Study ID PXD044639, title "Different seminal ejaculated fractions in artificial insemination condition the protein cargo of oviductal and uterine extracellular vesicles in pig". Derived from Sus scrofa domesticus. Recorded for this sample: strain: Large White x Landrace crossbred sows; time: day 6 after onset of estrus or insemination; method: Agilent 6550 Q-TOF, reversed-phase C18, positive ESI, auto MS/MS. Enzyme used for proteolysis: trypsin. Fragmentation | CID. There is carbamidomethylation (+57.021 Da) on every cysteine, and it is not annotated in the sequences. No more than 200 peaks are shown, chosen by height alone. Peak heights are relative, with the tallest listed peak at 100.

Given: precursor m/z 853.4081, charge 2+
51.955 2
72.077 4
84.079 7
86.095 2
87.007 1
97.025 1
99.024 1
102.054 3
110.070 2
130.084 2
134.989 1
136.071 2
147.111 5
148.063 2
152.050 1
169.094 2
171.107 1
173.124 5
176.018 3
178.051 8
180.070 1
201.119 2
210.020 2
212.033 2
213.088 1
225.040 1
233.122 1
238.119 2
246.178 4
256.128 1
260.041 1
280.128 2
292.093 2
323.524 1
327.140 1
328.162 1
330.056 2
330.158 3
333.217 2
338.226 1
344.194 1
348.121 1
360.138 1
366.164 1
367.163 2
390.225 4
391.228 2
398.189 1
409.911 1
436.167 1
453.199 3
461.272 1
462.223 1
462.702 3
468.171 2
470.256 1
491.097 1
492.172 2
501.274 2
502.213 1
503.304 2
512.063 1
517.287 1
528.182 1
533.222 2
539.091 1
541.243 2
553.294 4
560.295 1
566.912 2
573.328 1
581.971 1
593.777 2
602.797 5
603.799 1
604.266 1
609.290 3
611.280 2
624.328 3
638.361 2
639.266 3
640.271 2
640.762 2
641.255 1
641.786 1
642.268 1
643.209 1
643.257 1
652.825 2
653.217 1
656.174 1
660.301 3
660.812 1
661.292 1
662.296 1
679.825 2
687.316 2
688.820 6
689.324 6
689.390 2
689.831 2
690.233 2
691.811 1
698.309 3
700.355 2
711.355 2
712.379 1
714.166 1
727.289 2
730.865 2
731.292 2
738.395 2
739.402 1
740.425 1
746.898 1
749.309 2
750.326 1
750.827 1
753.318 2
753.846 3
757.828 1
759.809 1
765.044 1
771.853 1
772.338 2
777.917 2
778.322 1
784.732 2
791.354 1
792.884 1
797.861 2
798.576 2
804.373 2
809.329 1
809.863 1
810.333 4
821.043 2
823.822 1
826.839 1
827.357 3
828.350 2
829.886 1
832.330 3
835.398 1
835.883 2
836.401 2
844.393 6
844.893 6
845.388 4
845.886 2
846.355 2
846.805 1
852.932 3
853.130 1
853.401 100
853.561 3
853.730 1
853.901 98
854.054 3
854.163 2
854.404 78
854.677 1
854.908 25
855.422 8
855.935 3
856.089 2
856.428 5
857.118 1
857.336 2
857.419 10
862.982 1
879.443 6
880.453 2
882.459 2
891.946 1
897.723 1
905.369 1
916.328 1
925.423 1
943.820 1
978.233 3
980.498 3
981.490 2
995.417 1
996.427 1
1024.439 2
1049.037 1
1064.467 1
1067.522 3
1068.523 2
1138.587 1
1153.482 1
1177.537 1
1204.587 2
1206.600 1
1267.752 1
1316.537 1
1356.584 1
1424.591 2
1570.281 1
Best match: SLEGDHSTPASAYGSVK, probability 99%
Mods: none
Mass error: +3.6 ppm
Share of listed intensity explained: 62%
Bond coverage: 15 of 16
Peptide ends: one end was not made by the enzyme
What each peak is: 72.077 immonium V, 84.079 immonium K-NH3, 86.095 immonium L/I, 102.054 immonium E, 110.070 immonium H, 130.084 y(1)-NH3+, 147.111 y(1)+, 173.124 a(2)+, 201.119 b(2)+, 246.178 y(2)+, 256.128 int. PAS, 330.158 b(3)+, 333.217 y(3)+, 390.225 y(4)+, 391.228 y(4)+ 13C, 462.702 b(9)++, 502.213 b(5)+, 553.294 y(5)+, 602.797 y(12)++, 624.328 y(6)+, 639.266 b(6)+, 640.271 b(6)+ 13C, 660.301 y(13)++, 679.825 y(14)-H2O++, 688.820 y(14)++, 689.324 y(14)++ 13C, 689.831 y(14)++ 13C2, 711.355 y(7)+, 809.329 b(8)-H2O+, 827.357 b(8)+, 844.393 parent-H2O++, 844.893 parent-H2O++ 13C, 845.388 parent-H2O++ 13C2, 845.886 parent-H2O++ 13C3, 853.401 parent++, 853.901 parent++ 13C, 854.404 parent++ 13C2, 854.908 parent++ 13C3, 879.443 y(9)+, 880.453 y(9)+ 13C, 980.498 y(10)+, 995.417 b(10)+, 996.427 b(10)+ 13C, 1064.467 b(11)-H2O+, 1067.522 y(11)+, 1068.523 y(11)+ 13C, 1153.482 b(12)+, 1204.587 y(12)+, 1316.537 b(13)+